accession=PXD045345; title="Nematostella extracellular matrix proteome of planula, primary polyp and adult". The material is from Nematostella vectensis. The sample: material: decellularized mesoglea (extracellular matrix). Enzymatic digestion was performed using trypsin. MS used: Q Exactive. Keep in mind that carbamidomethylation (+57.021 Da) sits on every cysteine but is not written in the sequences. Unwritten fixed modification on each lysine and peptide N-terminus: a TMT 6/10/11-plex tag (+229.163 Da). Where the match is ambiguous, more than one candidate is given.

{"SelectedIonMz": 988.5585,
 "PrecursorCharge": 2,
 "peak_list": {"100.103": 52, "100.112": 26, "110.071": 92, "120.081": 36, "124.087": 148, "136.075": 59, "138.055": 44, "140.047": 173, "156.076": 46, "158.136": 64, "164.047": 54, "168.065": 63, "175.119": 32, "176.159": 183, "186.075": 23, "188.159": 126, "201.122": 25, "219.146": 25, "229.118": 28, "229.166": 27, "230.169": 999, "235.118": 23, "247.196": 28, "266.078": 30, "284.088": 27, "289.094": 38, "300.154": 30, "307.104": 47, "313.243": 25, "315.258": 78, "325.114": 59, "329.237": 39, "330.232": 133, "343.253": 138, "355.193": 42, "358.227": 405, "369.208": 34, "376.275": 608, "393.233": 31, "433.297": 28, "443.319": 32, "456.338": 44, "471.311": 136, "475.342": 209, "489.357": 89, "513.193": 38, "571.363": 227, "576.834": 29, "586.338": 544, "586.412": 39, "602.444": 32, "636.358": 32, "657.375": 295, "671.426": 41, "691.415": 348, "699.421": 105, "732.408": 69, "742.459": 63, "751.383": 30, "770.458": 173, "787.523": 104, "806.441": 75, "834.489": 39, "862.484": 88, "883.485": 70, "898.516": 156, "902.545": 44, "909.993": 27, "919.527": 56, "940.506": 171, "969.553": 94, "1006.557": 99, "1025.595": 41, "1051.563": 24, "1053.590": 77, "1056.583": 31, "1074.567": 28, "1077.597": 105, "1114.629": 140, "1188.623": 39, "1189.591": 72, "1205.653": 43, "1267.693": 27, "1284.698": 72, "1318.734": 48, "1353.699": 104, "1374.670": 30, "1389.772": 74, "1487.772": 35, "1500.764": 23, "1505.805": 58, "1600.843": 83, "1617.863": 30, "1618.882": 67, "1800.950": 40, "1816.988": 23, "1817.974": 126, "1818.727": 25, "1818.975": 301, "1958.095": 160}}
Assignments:
mz,ion
230.17,tag ion
376.28,y1
571.36,b3
1114.63,y8
343.25,b1
699.42,b4
787.52,y5
489.36,y2
862.48,b5
1600.84,b12
315.26,a1
1189.59,b8
136.08,imm Y
456.34,b2
902.55,y6
671.43,a4
834.49,a5
513.19,int. PDDGQ
602.44,y3
1374.67,b10
1074.57,b7
Rank 1: ILDQYPDDGQILK
Certainty: very strong
Lower-ranked matches: none in contention
Modifications: only the fixed ones; Formula: C84[13C]8H148N18[15N]2O27; Monoisotopic mass: 1975.1032 Da; Precursor error: -0.4 ppm; Intensity explained: 32%; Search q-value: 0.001; Taxon: Nematostella vectensis; Measured neutral mass: 1975.102 Da; Residues the ladder does not order: P6-D7, G9-Q10